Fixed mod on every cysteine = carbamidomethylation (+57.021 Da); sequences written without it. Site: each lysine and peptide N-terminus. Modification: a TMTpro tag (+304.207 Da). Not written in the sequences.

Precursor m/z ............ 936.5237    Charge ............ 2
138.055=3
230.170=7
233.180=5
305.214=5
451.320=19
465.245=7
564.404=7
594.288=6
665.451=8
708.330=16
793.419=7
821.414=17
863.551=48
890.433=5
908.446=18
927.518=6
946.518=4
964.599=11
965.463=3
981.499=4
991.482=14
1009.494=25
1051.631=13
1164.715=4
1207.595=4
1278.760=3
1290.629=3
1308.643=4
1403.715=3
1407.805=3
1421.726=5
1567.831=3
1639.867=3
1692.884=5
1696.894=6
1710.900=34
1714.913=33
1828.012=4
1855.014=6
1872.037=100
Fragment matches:
451.320	y_1
564.404	y_2
665.451	y_3
863.551	y_5
964.599	y_6
1051.631	y_7
1164.715	y_8
1278.760	y_9
1407.805	y_10
465.245	b_1
594.288	b_2
708.330	b_3
821.414	b_4
908.446	b_5
1009.494	b_6
1207.595	b_8
1308.643	b_9
1421.726	b_10
890.433	b_5-H2O
991.482	b_6-H2O
1290.629	b_9-H2O
1403.715	b_10-H2O
793.419	a_4
981.499	a_6
927.518	p-H2O(2+)
1872.037	p
305.214	tag ion
Assignment: CENLSTPTTLK
Estimated confidence: near certain, 99%
Other candidates: n/a
Calculated monoisotopic mass: 1871.0319 Da
Share of listed intensity explained: 76%
Bonds covered: 9 of 10
Protein: Huntingtin (Htt, P51111)
Position in protein: 1931-1941
Protein's organism: Rattus norvegicus
Neutral mass: 1871.033 Da
Residues whose order the peaks leave open: P7-T8

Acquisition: Sampled organism(s): Rattus norvegicus. Enzyme: trypsin. Instrument of acquisition: Q Exactive HF.